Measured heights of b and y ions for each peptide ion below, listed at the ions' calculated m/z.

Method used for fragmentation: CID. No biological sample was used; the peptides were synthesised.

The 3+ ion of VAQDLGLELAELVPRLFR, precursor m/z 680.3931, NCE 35
296.190 1 y4^2
299.171 3 b3
322.187 1 y2
344.716 3 y5^2
394.250 7 y6^2
414.198 3 b4
435.271 1 y3
450.793 2 y7^2
515.314 6 y8^2
527.282 9 b5
550.832 8 y9^2
584.304 2 b6
591.373 1 y4
607.374 6 y10^2
671.896 19 y11^2
688.425 1 y5
697.388 2 b7
728.438 15 y12^2
756.948 100 y13^2
787.494 1 y6
802.954 1 b15^2
813.490 24 y14^2
826.430 1 b8
859.496 1 b16^2
871.004 56 y15^2
900.578 1 y7
933.030 1 b17^2
935.033 53 y16^2
939.515 1 b9
970.552 14 y17^2
1010.552 1 b10
1029.620 1 y8
1100.657 1 y9
1139.594 1 b11
1213.742 1 y10
1252.678 1 b12
1351.747 1 b13
1448.800 1 b14

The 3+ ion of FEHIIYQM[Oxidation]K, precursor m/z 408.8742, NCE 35
147.113 2 y1
207.592 1 b3^2
211.607 1 y3^2
264.134 2 b4^2
277.118 5 b2
293.139 16 y4^2
294.148 7 y2
320.676 19 b5^2
349.681 11 y5^2
402.208 3 b6^2
414.177 15 b3
422.207 9 y3
466.237 3 b7^2
474.752 20 y7^2
527.261 40 b4
539.273 23 y8^2
539.755 19 b8^2
585.270 100 y4
640.345 16 b5
698.354 10 y5
803.409 1 b6
811.438 2 y6
931.467 1 b7
948.497 1 y7

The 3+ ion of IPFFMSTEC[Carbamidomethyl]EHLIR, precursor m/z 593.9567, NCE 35
175.119 1 y1
201.147 1 y3^2
211.144 3 b2
269.677 2 y4^2
288.203 4 y2
334.198 2 y5^2
358.213 3 b3
401.287 5 y3
414.213 6 y6^2
478.735 3 y7^2
505.281 2 b4
529.258 9 y8^2
538.346 8 y4
572.774 27 y9^2
636.321 2 b5
638.295 29 y10^2
667.389 3 y5
690.292 6 b11^2
711.829 47 y11^2
723.353 1 b6
746.834 3 b12^2
785.363 100 y12^2
803.376 2 b13^2
827.419 5 y6
833.889 58 y13^2
953.444 2 b8
956.462 3 y7
1057.510 2 y8
1113.474 1 b9
1144.542 3 y9
1242.517 1 b10
1275.582 1 y10
1379.576 1 b11
1422.650 1 y11
1492.660 1 b12

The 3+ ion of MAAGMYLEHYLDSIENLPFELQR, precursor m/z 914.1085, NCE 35
274.122 1 b3
303.178 2 y2
331.143 1 b4
395.216 5 y6^2
416.262 3 y3
462.184 1 b5
508.780 2 y8^2
545.304 3 y4
573.301 4 y9^2
584.252 2 b10^2
625.247 1 b6
692.373 8 y5
698.307 4 b12^2
730.873 25 y12^2
738.331 2 b7
741.823 5 b13^2
787.415 4 y13^2
789.425 100 y6
798.365 10 b14^2
862.887 9 b15^2
868.946 6 y14^2
902.509 24 y7
919.908 6 b16^2
976.450 91 b17^2
1001.997 5 y16^2
1004.433 1 b9
1016.552 22 y8
1024.976 22 b18^2
1058.539 1 y17^2
1098.511 9 b19^2
1145.595 23 y9
1163.032 5 b20^2
1167.496 2 b10
1205.591 3 y19^2
1219.574 3 b21^2
1234.102 2 y20^2
1280.580 5 b11
1345.711 2 y11
1395.607 2 b12
1460.738 1 y12
1482.639 1 b13
1595.723 3 b14
1724.766 2 b15
1838.809 1 b16
1951.893 1 b17

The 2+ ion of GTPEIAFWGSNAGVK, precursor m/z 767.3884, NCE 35
246.181 1 y2
256.129 1 b3
303.203 4 y3
374.240 3 y4
385.172 5 b4
483.246 1 y9^2
488.283 2 y5
498.256 17 b5
569.293 25 b6
575.306 5 y11^2
575.315 5 y6
632.336 84 y7
688.354 100 y13^2
716.361 44 b7
738.878 22 y14^2
818.416 75 y8
902.441 61 b8
959.462 2 b9
965.484 57 y9
1036.521 50 y10
1046.494 1 b10
1149.605 8 y11
1160.537 4 b11
1231.574 6 b12
1278.648 1 y12
1288.596 1 b13
1375.700 1 y13
1387.664 10 b14

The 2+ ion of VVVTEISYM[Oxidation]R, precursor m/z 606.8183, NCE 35
175.119 3 y1
199.144 23 b2
298.213 15 b3
322.154 15 y2
343.171 1 y5^2
399.260 14 b4
407.692 1 y6^2
458.216 3 y7^2
485.218 58 y3
507.750 60 y8^2
528.303 43 b5
557.284 5 y9^2
572.250 100 y4
641.387 47 b6
685.334 85 y5
728.419 26 b7
814.376 42 y6
891.482 6 b8
915.424 84 y7
1014.492 87 y8
1038.518 9 b9
1113.561 2 y9

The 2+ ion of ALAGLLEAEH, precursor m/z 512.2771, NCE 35
156.077 2 y1
185.128 22 b2
256.166 11 b3
285.119 6 y2
299.645 1 y5^2
313.187 12 b4
356.156 21 y3
356.187 21 y6^2
384.698 1 y7^2
420.217 43 y8^2
426.271 58 b5
476.759 6 y9^2
485.199 51 y4
539.355 34 b6
598.283 100 y5
668.398 16 b7
711.367 15 y6
739.435 5 b8
768.389 51 y7
839.426 99 y8
868.477 4 b9
952.510 1 y9

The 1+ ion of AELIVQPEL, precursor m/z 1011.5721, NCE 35
314.171 9 b3
358.197 12 y3
427.255 19 b4
486.256 16 y4
526.324 27 b5
585.324 7 y5
654.382 100 b6
698.408 2 y6
751.435 3 b7
811.492 4 y7
880.477 14 b8
940.535 1 y8

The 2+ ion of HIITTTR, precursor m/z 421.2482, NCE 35
175.119 3 y1
233.145 2 b4^2
251.150 33 b2
276.167 1 y2
283.668 1 b5^2
296.177 1 y5^2
334.192 1 b6^2
352.719 1 y6^2
364.234 3 b3
377.214 3 y3
465.282 1 b4
478.262 17 y4
566.330 1 b5
591.346 100 y5
667.377 2 b6
704.430 37 y6

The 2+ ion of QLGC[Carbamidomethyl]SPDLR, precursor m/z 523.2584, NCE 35
175.119 6 y1
242.150 9 b2
250.645 1 y4^2
288.203 69 y2
294.161 1 y5^2
299.171 20 b3
374.176 7 y6^2
402.687 20 y7^2
403.230 20 y3
459.202 12 b4
459.229 12 y8^2
500.283 78 y4
546.234 3 b5
587.315 100 y5
643.287 1 b6
747.345 5 y6
758.314 29 b7
804.367 41 y7
871.398 2 b8
917.451 3 y8

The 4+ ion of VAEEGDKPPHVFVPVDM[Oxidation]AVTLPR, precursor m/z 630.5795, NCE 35
171.113 1 b2
175.119 1 y1
272.172 11 y2
293.190 3 y5^2
300.155 19 b3
328.708 2 y6^2
354.173 1 b10^3
365.174 1 b7^2
385.256 13 y3
387.196 1 b11^3
402.226 4 y7^2
429.198 1 b4
436.219 1 b12^3
459.739 11 y8^2
462.227 1 b9^2
469.242 1 b13^3
486.219 100 b5
486.303 100 y4
501.593 4 b14^3
509.273 2 y9^2
530.757 3 b10^2
557.800 3 y10^2
565.308 4 y15^3
572.958 9 b16^3
580.291 4 b11^2
585.372 36 y5
597.659 2 y16^3
601.246 7 b6
607.334 7 y11^2
621.970 77 b17^3
640.357 10 y17^3
645.649 48 b18^3
653.825 1 b12^2
656.409 15 y6
680.868 4 y12^2
697.707 2 y19^3
703.359 23 b13^2
729.341 3 b7
730.403 3 y13^2
740.721 1 y20^3
750.049 4 b21^3
783.735 1 y21^3
803.444 2 y7
807.414 3 y22^3
826.394 2 b8
847.458 3 y15^2
858.933 29 b16^2
895.985 1 y16^2
918.471 3 y8
967.969 57 b18^2
1060.506 1 b10
1114.593 1 y10
1159.574 1 b11
1173.096 1 b22^2
1360.729 1 y12

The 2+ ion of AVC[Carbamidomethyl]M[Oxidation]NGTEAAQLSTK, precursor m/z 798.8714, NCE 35
248.160 2 y2
331.143 14 b3
335.193 18 y3
424.230 1 y8^2
448.277 17 y4
478.179 2 b4
503.264 1 y10^2
560.286 1 y11^2
576.335 15 y5
592.222 4 b5
647.372 17 y6
649.243 2 b6
713.819 100 y13^2
718.409 19 y7
750.291 4 b7
763.353 5 y14^2
847.452 14 y8
879.333 5 b8
948.500 7 y9
950.371 5 b9
1005.521 16 y10
1021.408 9 b10
1119.564 13 y11
1149.466 9 b11
1262.550 15 b12
1266.599 9 y12
1349.582 3 b13
1426.630 2 y13
1450.630 2 b14

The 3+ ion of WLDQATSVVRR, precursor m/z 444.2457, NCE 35
166.114 1 y2^2
175.119 1 y1
215.648 1 y3^2
265.182 1 y4^2
300.171 6 b2
308.698 2 y5^2
331.220 1 y2
359.222 3 y6^2
394.741 8 y7^2
415.198 2 b3
458.770 16 y8^2
516.283 100 y9^2
529.357 1 y4
543.256 1 b4
572.825 35 y10^2
578.809 1 b10^2
614.293 1 b5
616.389 1 y5
715.341 1 b6
717.437 1 y6
788.474 1 y7
802.373 1 b7